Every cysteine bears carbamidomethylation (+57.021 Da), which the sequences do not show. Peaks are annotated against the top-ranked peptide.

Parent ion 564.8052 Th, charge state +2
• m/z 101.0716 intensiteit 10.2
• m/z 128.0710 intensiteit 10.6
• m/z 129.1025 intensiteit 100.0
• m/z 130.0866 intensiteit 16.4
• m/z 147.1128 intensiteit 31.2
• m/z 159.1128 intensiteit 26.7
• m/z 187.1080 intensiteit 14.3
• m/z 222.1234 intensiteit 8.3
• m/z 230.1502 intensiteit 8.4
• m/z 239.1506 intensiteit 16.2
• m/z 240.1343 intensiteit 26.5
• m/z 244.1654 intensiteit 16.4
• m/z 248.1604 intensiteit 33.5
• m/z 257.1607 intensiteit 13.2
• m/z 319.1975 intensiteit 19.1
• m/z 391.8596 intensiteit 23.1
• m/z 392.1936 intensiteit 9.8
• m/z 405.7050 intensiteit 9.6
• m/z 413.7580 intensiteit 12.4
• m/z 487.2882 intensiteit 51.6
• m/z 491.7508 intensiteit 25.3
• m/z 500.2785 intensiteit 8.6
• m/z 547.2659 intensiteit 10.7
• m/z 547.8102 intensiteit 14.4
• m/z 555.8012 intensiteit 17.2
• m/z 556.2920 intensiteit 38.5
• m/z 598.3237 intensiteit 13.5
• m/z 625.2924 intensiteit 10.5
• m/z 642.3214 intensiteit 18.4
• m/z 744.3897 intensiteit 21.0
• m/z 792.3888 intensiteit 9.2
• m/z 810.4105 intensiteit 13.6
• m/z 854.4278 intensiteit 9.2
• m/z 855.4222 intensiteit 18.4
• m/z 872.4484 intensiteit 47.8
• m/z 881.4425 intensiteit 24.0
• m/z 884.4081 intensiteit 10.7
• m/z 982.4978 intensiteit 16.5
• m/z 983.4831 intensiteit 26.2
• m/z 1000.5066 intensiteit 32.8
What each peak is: 147.1128 (y1), 248.1604 (y2), 319.1975 (y3), 487.2882 (y5), 744.3897 (y7), 872.4484 (y8), 1000.5066 (y9), 257.1607 (b2), 642.3214 (b5), 810.4105 (b7), 405.7050 (b7(2+)), 881.4425 (b8), 982.4978 (b9), 491.7508 (b9(2+)), 129.1025 (y1-H2O), 130.0866 (y1-NH3), 230.1502 (y2-H2O), 598.3237 (y6-NH3), 855.4222 (y8-NH3), 983.4831 (y9-NH3), 239.1506 (b2-H2O), 240.1343 (b2-NH3), 625.2924 (b5-NH3), 555.8012 (precursor-H2O(2+)), 556.2920 (precursor-NH3(2+)), 101.0716 (imm Q)
Leading candidate: KQQEQPAATK (confident, 99%)
Mods: none; Formula: C47H81N15O17; Mass error: +2.1 ppm; Intensity explained: 78%; Measured neutral mass: 1127.596 Da; Stretches of unproven order: E4-Q5, P6-A7

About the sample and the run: This sample is of Homo sapiens origin. The sample: strain: SUP-B15; material: cells; extract: HLA class I bound peptides (immunoprecipitation); method: Q Exactive. Fragmentation method: HCD.